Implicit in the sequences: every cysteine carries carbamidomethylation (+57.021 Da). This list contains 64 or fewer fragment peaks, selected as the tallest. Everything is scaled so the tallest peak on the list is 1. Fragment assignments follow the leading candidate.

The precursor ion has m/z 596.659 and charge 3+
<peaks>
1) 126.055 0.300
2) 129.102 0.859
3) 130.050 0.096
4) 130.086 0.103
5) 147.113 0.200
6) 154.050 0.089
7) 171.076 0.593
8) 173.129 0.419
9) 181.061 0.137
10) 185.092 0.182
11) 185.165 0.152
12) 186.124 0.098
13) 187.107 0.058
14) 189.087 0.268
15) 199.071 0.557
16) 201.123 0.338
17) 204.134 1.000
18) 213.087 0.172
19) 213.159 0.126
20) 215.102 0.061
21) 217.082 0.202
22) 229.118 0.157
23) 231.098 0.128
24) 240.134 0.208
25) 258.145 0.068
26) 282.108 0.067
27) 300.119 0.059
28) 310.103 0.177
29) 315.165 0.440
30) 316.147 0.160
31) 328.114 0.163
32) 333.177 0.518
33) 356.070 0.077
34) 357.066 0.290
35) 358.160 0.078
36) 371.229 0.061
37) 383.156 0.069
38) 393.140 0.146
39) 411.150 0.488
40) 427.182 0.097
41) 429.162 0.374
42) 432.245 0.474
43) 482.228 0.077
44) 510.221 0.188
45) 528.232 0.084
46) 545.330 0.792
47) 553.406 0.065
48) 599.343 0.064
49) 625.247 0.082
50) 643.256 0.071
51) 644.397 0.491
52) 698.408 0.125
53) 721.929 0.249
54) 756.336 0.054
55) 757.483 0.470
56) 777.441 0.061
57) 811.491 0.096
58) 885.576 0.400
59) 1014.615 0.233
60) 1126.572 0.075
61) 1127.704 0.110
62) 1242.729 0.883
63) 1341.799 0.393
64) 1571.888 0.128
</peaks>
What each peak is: y1 147.113, y2 204.134, y3 333.177, y4 432.245, y5 545.330, y6 644.397, y7 757.483, y8 885.576, y9 1014.615, y10 1127.704, y11 1242.729, y12 1341.799, y13++ 721.929, y14 1571.888, b2 217.082, y1-H2O 129.102, y1-NH3 130.086, y2-H2O 186.124, y2-NH3 187.107, y3-H2O 315.165, y3-NH3 316.147, y14-H2O++ 777.441, b2-H2O 199.071, b3-H2O 328.114, b4-H2O 429.162, b5-H2O 528.232, b6-H2O 643.256, b7-H2O 756.336, b10-H2O 1126.572, a2 189.087, internal-TV-CO 173.129, internal-LV-CO 185.165, internal-TV 201.123, internal-ET-H2O 213.087, internal-LV 213.159, internal-VD 215.102, internal-DL 229.118, internal-ET 231.098, internal-EK-H2O 240.134, internal-EK 258.145, internal-DLE 358.160, internal-LEK 371.229
Putative peptide: ESETVDLEKLVLVEGK - 99%
Formula: C78H134N18O29 | Share of listed intensity explained: 77% | From protein: Exosome complex component Rrp42 (ecx2, A0A060HBQ2) | Residues: 120-135 | Measured neutral mass: 1786.955 Da | Residues whose order the peaks leave open: E1-S2

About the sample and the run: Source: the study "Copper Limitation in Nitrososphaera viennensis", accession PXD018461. Sample species: Nitrososphaera viennensis EN76. Sample conditions: strain: EN76; material: cells; treatment: copper limitation (TETA chelator); time: 13 days; extract: TRIzol protein extract. Digestion was done with trypsin. Spectrometer: Q Exactive Plus. The peak lists were processed by MaxQuant, which moves fragments of known charge to their 1+ m/z.